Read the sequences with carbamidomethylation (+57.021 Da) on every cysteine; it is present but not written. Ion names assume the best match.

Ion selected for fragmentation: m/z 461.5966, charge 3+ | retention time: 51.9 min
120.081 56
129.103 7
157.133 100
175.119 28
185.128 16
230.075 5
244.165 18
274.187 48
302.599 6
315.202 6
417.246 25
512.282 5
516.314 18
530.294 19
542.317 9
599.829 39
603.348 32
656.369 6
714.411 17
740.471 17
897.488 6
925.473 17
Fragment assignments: 175.119 [y1] | 274.187 [y2] | 516.314 [y4] | 714.411 [y6] | 542.317 [y9^2] | 599.829 [y10^2] | 656.369 [y11^2] | 185.128 [b2] | 157.133 [a2] | 230.075 [int DN]
Top candidate: ALDNVRPTLEVR
Assignment confidence: 99%
Not ruled out: none in contention
Chemical formula: C59H103N19O19
Intensity explained: 57%
Cleavages seen: 7 of 11
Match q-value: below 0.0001
Protein: 30S ribosomal protein S7 (rpsG, A0ACD4B4C4)

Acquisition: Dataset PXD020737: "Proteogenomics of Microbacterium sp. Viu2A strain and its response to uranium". Organism(s): Microbacterium sp. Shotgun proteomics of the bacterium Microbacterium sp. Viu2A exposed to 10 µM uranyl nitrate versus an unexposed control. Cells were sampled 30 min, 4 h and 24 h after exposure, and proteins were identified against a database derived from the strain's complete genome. The proteins underwent trypsin digestion. MS instrument: Q Exactive HF.